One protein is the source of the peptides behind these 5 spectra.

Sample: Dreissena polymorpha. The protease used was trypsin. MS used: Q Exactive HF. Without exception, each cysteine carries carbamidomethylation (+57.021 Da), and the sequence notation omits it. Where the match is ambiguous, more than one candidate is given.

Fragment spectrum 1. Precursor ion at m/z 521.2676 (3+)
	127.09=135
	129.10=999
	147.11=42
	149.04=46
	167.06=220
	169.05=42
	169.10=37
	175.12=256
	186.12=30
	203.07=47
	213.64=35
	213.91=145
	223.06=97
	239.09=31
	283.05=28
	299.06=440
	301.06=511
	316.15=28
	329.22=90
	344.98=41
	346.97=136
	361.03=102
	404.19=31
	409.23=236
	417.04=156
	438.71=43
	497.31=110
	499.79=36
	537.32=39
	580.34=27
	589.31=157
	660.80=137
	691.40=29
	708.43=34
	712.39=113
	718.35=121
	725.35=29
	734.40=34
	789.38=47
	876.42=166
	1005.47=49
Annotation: 175.12 -> y1; 404.19 -> y3; 589.31 -> y5; 718.35 -> y6; 789.38 -> y7; 876.42 -> y8; 438.71 -> y8 2+; 1005.47 -> y9; 660.80 -> y12 2+; 329.22 -> b3; 316.15 -> int. SDL
Assignment: LKSDLESAEGKNDR
ID confidence: very high

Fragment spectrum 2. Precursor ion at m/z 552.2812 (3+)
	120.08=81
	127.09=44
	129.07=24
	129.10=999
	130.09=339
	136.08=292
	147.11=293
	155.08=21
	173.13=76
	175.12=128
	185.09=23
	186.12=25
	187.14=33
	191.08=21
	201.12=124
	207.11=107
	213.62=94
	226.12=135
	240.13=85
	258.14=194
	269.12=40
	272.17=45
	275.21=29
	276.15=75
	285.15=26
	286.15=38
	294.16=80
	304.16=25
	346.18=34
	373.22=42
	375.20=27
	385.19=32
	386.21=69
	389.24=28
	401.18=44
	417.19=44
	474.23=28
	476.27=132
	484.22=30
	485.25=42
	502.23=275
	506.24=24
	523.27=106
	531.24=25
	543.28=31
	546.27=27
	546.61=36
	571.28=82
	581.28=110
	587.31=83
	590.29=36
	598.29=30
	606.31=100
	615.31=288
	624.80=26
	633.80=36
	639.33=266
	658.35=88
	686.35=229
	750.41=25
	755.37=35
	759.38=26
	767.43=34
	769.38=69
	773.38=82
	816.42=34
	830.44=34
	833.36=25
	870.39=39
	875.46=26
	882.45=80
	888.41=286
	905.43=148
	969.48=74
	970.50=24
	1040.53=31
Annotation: 147.11 -> y1; 276.15 -> y2; 389.24 -> y3; 476.27 -> y4; 639.33 -> y5; 767.43 -> y6; 882.45 -> y7; 969.48 -> y8; 485.25 -> y8 2+; 1040.53 -> y9; 286.15 -> b2; 401.18 -> b3; 502.23 -> b4; 615.31 -> b5; 686.35 -> b6; 773.38 -> b7; 888.41 -> b8; 590.29 -> b10 2+; 633.80 -> b11 2+; 129.10 -> y1-H2O; 130.09 -> y1-NH3; 258.14 -> y2-H2O; 186.12 -> y3-H2O 2+; 750.41 -> y6-NH3; 269.12 -> b2-NH3; 484.22 -> b4-H2O; 598.29 -> b5-NH3; 755.37 -> b7-H2O; 870.39 -> b8-H2O; 581.28 -> b10-H2O 2+; 624.80 -> b11-H2O 2+; 474.23 -> a4; 587.31 -> a5; 658.35 -> a6; 546.27 -> p-H2O 3+; 546.61 -> p-NH3 3+; 173.13 -> int. SL-CO; 201.12 -> int. SL; 136.08 -> imm. Y
Assignment: ERDTLASDKYSLEK
ID confidence: very high

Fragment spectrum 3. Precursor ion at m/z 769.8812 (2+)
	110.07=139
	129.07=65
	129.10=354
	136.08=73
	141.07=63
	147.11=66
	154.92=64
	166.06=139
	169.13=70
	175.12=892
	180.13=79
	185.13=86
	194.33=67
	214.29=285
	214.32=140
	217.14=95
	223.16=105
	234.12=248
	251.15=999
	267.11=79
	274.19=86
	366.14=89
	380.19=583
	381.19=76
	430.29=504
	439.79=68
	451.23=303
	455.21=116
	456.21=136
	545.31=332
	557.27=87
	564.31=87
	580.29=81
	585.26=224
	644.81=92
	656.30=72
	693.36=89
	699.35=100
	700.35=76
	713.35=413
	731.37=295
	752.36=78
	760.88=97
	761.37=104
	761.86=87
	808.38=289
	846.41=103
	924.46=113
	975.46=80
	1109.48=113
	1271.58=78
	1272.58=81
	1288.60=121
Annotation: 175.12 -> y1; 430.29 -> y3; 545.31 -> y4; 731.37 -> y6; 846.41 -> y7; 975.46 -> y8; 580.29 -> y10 2+; 1288.60 -> y11; 644.81 -> y11 2+; 713.35 -> y12 2+; 251.15 -> b2; 380.19 -> b3; 451.23 -> b4; 564.31 -> b5; 693.36 -> b6; 808.38 -> b7; 1109.48 -> b10; 1271.58 -> y11-NH3; 223.16 -> a2; 760.88 -> p-H2O 2+; 761.37 -> p-NH3 2+; 185.13 -> int. AL; 267.11 -> int. HE; 110.07 -> imm. H; 1272.58 -> y11-NH3 isotope
Assignment: LHEALEDADDVRR
ID confidence: very high

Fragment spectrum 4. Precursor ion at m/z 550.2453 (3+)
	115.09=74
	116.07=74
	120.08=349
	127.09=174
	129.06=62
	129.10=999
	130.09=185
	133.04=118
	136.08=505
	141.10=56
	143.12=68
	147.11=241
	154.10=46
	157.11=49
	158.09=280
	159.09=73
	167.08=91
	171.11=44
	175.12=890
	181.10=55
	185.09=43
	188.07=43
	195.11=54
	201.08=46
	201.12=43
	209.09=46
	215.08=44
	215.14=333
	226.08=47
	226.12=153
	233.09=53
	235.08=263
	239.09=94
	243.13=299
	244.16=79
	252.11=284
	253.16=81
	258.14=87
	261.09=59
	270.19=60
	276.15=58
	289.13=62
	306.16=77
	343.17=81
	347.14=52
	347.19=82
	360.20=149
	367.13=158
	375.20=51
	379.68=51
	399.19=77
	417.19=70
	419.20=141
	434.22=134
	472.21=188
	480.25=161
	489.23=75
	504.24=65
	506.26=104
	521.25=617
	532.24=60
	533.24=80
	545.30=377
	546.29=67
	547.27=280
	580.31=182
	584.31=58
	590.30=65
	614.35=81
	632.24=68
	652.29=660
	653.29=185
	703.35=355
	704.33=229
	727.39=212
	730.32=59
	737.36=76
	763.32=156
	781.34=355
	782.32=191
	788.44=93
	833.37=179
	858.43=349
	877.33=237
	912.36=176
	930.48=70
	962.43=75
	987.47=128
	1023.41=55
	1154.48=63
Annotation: 175.12 -> y1; 306.16 -> y2; 434.22 -> y3; 521.25 -> y4; 652.29 -> y5; 781.34 -> y6; 912.36 -> y7; 1154.48 -> y9; 252.11 -> b2; 367.13 -> b3; 737.36 -> b6; 157.11 -> y1-H2O; 158.09 -> y1-NH3; 289.13 -> y2-NH3; 417.19 -> y3-NH3; 763.32 -> y6-H2O; 1023.41 -> y8-H2O; 235.08 -> b2-NH3; 590.30 -> b5-H2O
Assignment: NHDKLEMEMSQMR
ID confidence: very high

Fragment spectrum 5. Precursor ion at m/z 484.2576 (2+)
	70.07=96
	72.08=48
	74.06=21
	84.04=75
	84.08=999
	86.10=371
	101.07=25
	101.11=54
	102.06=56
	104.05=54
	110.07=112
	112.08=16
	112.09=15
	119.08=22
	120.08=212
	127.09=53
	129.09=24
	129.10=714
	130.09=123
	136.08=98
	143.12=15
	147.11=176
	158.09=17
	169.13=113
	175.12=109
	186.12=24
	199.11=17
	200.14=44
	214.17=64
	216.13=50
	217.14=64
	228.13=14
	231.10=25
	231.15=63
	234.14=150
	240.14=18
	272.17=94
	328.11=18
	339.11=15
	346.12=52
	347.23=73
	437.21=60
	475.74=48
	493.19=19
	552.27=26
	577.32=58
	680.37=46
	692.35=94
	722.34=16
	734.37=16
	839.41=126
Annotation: 147.11 -> y1; 234.14 -> y2; 347.23 -> y3; 577.32 -> y5; 692.35 -> y6; 839.41 -> y7; 734.37 -> b6; 129.10 -> y1-H2O; 130.09 -> y1-NH3; 216.13 -> y2-H2O; 101.11 -> a1; 475.74 -> p-NH3 2+; 346.12 -> int. DTE; 493.19 -> int. FDTE; 74.06 -> imm. T; 84.04 -> imm. E-H2O; 84.08 -> imm. K-NH3; 86.10 -> imm. L/I; 102.06 -> imm. E; 120.08 -> imm. F
Assignment: KFDTELSK
ID confidence: very high

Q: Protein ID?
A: Myosin motor domain-containing protein (DPMN_000729, A0A9D4MHX9).